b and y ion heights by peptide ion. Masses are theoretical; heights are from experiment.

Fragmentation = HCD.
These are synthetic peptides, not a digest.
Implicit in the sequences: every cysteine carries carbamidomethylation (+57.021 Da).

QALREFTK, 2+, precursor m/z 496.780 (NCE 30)
147.113 : 999 y1
200.103 : 150 b2
248.160 : 470 y2
313.187 : 50 b3
340.690 : 20 y5++
373.203 : 70 b6++
395.229 : 190 y3
397.232 : 50 y6++
423.727 : 390 b7++
432.751 : 90 y7++
469.288 : 40 b4
524.271 : 90 y4
598.331 : 150 b5
680.373 : 110 y5
745.399 : 340 b6
793.457 : 430 y6
846.447 : 470 b7
864.494 : 390 y7

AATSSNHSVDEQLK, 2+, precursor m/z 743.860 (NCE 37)
143.081 : 569 b2
147.113 : 999 y1
244.129 : 340 b3
260.197 : 679 y2
388.255 : 130 y3
478.246 : 110 y8++
485.715 : 30 b10++
517.298 : 400 y4
550.236 : 90 b11++
578.783 : 80 y10++
614.265 : 90 b12++
622.299 : 190 y11++
632.325 : 350 y5
669.295 : 390 b7
672.823 : 210 y12++
708.342 : 110 y13++
731.393 : 270 y6
756.327 : 330 b8
818.425 : 729 y7
855.396 : 250 b9
955.484 : 470 y8
970.422 : 490 b10
1069.527 : 180 y9
1099.465 : 519 b11
1156.559 : 210 y10
1227.524 : 350 b12
1243.591 : 210 y11
1340.608 : 30 b13
1344.639 : 80 y12

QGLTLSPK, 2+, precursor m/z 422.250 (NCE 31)
147.113 : 210 y1
186.087 : 60 b2
244.166 : 999 y2
273.168 : 40 y5++
299.171 : 30 b3
331.198 : 769 y3
444.282 : 240 y4
545.329 : 559 y5
658.413 : 130 y6
697.388 : 30 b7
715.435 : 140 y7

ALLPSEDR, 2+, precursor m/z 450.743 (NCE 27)
175.119 : 40 y1
185.128 : 340 b2
290.146 : 30 y2
298.213 : 60 b3
302.140 : 330 y5++
358.682 : 120 y6++
506.221 : 70 y4
603.273 : 999 y5
716.357 : 160 y6

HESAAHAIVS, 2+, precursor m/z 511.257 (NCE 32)
205.118 : 30 y2
267.109 : 50 b2
317.141 : 769 b6++
352.659 : 999 b7++
409.201 : 220 b8++
458.735 : 30 b9++
496.215 : 120 b5
633.274 : 50 b6
704.311 : 80 b7
817.395 : 20 b8

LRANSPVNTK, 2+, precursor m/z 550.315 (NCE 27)
248.160 : 333 y2
542.305 : 999 b5
738.426 : 666 b7
852.469 : 666 b8

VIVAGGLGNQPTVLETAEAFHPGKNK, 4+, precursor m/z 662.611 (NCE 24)
147.113 : 23 y1
213.160 : 363 b2
261.156 : 23 y2
312.228 : 136 b3
383.265 : 91 b4
440.287 : 23 b5
497.308 : 68 b6
514.270 : 45 y9++
543.325 : 68 y5
580.309 : 272 y16+++
600.312 : 91 y11++
610.392 : 68 b7
664.833 : 159 y12++
667.414 : 45 b8
721.375 : 250 y13++
755.726 : 68 y22+++
770.910 : 136 y14++
779.405 : 91 y23+++
781.457 : 45 b9
812.427 : 250 y24+++
821.433 : 91 y15++
869.960 : 999 y16++
909.515 : 91 b10
933.989 : 45 y17++
1019.521 : 114 y19++
1133.085 : 45 y22++

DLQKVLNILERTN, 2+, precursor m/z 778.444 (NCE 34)
133.061 : 40 y1
229.118 : 709 b2
234.108 : 50 y2
357.177 : 599 b3
390.210 : 290 y3
485.272 : 170 b4
519.252 : 240 y4
584.340 : 629 b5
600.359 : 310 y10++
632.336 : 430 y5
661.893 : 70 b11++
664.388 : 100 y11++
697.424 : 150 b6
712.417 : 80 b12++
720.930 : 60 y12++
745.420 : 240 y6
811.467 : 30 b7
859.463 : 539 y7
924.551 : 30 b8
972.547 : 999 y8
1037.635 : 20 b9
1071.616 : 679 y9
1199.711 : 240 y10

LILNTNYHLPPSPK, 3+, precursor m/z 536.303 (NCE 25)
227.175 : 220 b2
244.166 : 60 y2
525.303 : 200 y5
577.304 : 60 y10++
634.325 : 180 y11++
638.387 : 30 y6
682.372 : 110 b12++
690.867 : 999 y12++
747.409 : 100 y13++
775.446 : 30 y7